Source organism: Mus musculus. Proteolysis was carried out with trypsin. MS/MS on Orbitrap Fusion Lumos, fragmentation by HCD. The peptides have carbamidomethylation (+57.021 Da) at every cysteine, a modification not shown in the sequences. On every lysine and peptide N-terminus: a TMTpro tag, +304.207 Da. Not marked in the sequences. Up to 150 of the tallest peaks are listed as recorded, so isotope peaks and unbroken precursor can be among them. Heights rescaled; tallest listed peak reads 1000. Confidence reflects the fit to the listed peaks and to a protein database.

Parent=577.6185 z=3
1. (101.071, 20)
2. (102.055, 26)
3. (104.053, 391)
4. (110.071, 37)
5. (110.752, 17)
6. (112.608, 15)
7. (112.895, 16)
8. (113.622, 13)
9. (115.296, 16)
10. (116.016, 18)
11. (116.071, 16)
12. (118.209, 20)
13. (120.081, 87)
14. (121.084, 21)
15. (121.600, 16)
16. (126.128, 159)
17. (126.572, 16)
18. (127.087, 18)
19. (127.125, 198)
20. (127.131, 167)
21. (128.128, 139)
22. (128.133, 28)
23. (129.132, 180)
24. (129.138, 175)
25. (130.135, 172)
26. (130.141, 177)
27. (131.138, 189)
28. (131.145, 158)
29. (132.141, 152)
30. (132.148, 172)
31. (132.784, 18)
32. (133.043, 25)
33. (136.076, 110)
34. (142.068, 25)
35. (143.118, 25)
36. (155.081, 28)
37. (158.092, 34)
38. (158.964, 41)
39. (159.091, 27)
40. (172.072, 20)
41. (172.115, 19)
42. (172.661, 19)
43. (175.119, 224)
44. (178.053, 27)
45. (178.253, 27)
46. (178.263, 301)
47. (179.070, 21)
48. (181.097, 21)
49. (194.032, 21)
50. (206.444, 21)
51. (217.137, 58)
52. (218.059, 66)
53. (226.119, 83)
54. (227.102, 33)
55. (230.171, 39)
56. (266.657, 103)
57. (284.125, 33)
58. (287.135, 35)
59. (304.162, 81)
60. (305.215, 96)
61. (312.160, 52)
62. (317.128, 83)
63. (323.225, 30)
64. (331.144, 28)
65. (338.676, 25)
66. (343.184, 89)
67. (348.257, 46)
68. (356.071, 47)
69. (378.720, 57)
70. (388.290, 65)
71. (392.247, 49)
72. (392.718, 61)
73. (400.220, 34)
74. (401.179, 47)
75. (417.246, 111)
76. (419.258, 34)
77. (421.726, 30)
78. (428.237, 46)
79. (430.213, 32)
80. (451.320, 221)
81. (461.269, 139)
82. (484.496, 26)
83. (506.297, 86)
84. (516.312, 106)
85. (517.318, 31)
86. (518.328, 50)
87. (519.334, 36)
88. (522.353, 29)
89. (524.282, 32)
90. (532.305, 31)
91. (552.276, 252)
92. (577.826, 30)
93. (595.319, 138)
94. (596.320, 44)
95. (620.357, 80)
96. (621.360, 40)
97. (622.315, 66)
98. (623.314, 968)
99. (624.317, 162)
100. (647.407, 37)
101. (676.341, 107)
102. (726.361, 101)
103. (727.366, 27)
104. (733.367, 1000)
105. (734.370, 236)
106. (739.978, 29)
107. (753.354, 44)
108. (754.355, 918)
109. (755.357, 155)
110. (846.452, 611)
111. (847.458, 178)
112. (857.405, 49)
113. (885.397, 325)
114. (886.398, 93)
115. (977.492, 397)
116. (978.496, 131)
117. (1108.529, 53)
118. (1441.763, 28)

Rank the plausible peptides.
1) SCAMMLGCVIER (firm)

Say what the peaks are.
imm E (102.055), imm M (104.053), reporter (126.128), reporter (127.125), reporter (127.131), reporter (128.128), reporter (128.133), reporter (129.132), reporter (129.138), reporter (130.135), reporter (130.141), reporter (131.138), reporter (131.145), reporter (132.141), reporter (132.148), imm C(cam) (133.043), y1-NH3 (158.092), y1 (175.119), int GC (218.059), y2-NH3 (287.135), y2 (304.162), tag ion (305.215), int GCV (317.128), int LGC (331.144), y5++ (338.676), b1 (392.247), y3-NH3 (400.220), y3 (417.246), int LGCV (430.213), y4 (516.312), y4 isotope (517.318), a2 (524.282), b2 (552.276), a3 (595.319), a3 isotope (596.320), b3 (623.314), b3 isotope (624.317), y5 (676.341), a4 (726.361), a4 isotope (727.366), y6 (733.367), y6 isotope (734.370), b4 (754.355), b4 isotope (755.357), y7 (846.452), y7 isotope (847.458), a5 (857.405), b5 (885.397), b5 isotope (886.398), y8 (977.492), y8 isotope (978.496), y9 (1108.529)

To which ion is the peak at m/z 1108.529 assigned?
That's y9 at m/z 1108.529, in other words the last 9 residues (MMLGCVIER), charge 1+.

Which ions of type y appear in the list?
y1, y2, y3, y4, y5, y6, y7, y8 and y9.